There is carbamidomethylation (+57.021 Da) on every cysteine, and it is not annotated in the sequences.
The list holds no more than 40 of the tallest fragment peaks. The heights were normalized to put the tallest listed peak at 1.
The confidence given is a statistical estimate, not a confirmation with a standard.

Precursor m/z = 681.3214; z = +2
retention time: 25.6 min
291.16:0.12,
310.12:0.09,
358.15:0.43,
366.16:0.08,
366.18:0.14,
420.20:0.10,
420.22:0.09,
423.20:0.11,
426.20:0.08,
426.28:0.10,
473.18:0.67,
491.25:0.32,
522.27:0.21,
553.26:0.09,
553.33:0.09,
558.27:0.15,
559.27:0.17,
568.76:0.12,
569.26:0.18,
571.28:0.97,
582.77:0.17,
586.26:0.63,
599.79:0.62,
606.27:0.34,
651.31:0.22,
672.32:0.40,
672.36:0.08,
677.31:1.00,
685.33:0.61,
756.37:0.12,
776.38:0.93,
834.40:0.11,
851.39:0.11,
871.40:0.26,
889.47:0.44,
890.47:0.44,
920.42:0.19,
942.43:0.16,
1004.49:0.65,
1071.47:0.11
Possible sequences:
- YGHDLVADAESGK	secure, 99%
Elemental formula: C58H88N16O22 | Monoisotopic mass: 1360.6259 Da | Bonds covered: 10 of 12 | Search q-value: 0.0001 | Observed mass: 1360.628 Da | Residues the ladder does not order: S11-K13
Annotated peaks:
- internal-GHD, 310.12
- b3, 358.15
- internal-HDL, 366.18
- y4, 420.22
- internal-GHDL, 423.20
- b4, 473.18
- y5, 491.25
- a5, 558.27
- y11^2+, 571.28
- b5, 586.26
- y12^2+, 599.79
- y6, 606.27
- p-H2O^2+, 672.32
- y7, 677.31
- b6, 685.33
- b7, 756.37
- y8, 776.38
- b8, 871.40
- y9, 889.47
- y9 13C, 890.47
- b9, 942.43
- y10, 1004.49
- b10, 1071.47

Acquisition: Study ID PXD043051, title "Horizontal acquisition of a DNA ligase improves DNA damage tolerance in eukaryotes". This sample is of Adineta vaga origin. Conditions of this sample: material: whole animal soluble protein extract. The digesting enzyme was trypsin. Recorded on timsTOF Pro.